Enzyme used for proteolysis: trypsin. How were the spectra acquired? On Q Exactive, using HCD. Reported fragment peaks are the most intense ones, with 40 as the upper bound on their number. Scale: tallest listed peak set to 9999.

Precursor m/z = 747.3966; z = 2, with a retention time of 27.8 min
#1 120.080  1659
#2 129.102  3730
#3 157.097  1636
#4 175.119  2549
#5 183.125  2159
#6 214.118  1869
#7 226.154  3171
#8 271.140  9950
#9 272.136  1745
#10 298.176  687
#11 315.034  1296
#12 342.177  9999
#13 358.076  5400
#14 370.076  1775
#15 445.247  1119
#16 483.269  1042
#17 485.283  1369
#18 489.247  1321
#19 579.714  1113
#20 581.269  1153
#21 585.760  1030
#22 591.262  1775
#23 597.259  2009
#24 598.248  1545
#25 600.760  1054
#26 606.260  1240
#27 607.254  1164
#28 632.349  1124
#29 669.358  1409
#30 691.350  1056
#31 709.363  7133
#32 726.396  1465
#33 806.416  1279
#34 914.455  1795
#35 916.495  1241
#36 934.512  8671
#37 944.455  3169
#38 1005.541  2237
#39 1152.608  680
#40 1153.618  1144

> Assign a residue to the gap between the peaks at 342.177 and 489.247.
With a residue mass of 147.068, phenylalanine (F) matches the gap of 147.070.

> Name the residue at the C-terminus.
Lysine (K).

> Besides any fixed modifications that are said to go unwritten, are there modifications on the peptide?
Yes. On the peptide: carbamylation on the N-terminus.

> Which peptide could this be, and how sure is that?
1) [+43.0058]-LGGAFAPKPSSGPHK (90%)

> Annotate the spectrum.
y7 = 709.363; y9 = 934.512; y10 = 1005.541; y11 = 1152.608; y14++ = 669.358; b1 = 157.097; b2 = 214.118; b3 = 271.140; b4 = 342.177; b5 = 489.247; y7-H2O = 691.350; y9-H2O = 916.495; a1 = 129.102; internal-PK = 226.154; immonium F = 120.080

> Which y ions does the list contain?
y7, y9, y10, y11 and y14.

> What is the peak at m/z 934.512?
m/z 934.512 is y9: the last 9 residues (PKPSSGPHK), charge 1+.

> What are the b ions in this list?
b1, b2, b3, b4 and b5.

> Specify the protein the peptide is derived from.
Small ribosomal subunit protein eS4z (RPS4A, Q93VH9), residues 23 to 37 (shared; other genes: 9).